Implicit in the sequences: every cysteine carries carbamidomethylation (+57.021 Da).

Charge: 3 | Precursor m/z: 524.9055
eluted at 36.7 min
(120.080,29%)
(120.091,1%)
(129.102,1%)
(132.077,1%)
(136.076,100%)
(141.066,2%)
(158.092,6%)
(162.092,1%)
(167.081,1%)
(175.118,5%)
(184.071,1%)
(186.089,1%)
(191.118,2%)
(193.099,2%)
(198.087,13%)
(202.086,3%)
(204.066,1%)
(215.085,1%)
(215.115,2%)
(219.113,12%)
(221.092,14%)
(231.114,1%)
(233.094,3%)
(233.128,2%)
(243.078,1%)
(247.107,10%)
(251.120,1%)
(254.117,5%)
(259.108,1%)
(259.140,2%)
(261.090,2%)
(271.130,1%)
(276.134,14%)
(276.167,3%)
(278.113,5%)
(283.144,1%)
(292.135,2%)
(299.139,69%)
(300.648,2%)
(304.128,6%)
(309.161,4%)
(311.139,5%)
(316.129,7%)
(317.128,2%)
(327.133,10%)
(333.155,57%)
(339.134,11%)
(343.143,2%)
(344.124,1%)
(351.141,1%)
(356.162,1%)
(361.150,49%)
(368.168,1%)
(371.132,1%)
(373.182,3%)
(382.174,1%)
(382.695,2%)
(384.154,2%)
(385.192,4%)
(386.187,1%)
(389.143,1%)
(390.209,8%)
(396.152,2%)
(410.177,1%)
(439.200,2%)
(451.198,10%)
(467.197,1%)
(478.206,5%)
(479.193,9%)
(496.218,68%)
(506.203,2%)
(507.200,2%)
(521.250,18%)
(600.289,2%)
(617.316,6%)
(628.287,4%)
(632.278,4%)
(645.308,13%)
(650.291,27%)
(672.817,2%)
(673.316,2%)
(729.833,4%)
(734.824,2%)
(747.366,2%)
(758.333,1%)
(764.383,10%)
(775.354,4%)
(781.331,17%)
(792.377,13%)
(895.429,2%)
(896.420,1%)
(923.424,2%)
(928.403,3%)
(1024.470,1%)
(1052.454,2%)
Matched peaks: 120.08 (imm. F), 136.08 (imm. Y), 158.09 (y1-NH3), 175.12 (y1), 193.10 (b3²⁺), 259.14 (y2-NH3), 276.17 (y2), 368.17 (b3-NH3), 373.18 (y3-NH3), 385.19 (b3), 390.21 (y3), 521.25 (y4), 617.32 (a5), 628.29 (b5-NH3), 632.28 (y5-H2O), 645.31 (b5), 650.29 (y5), 672.82 (y10²⁺), 673.32 (y10²⁺ isotope), 729.83 (y11²⁺), 764.38 (a6), 775.35 (b6-NH3), 781.33 (y6), 792.38 (b6), 895.43 (a7), 923.42 (b7), 928.40 (y7), 1024.47 (a8), 1052.45 (b8)
Best hit: NNRPYFMEMNTR 99%
Chemical formula: C66H101N21O20S2
Precursor error: -1.7 ppm
Backbone bonds with an ion: 10 of 11
Protein match: Biotin carboxylase (lpg2664, Q5ZS55)
Protein positions: 280-291
Organism: Legionella pneumophila
Neutral mass: 1571.695 Da
Order not shown by the fragments: P4-Y5

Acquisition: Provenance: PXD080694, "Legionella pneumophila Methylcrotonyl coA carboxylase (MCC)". Species listed for the study: Legionella pneumophila subsp. pneumophila and Legionella pneumophila subsp. pneumophila str. Philadelphia 1. The sample: strain: Philadelphia 1 (ATCC 33152); extract: StrepXT affinity purification, SDS-PAGE gel band. Proteolytic enzyme: trypsin. Run on Orbitrap Exploris 240.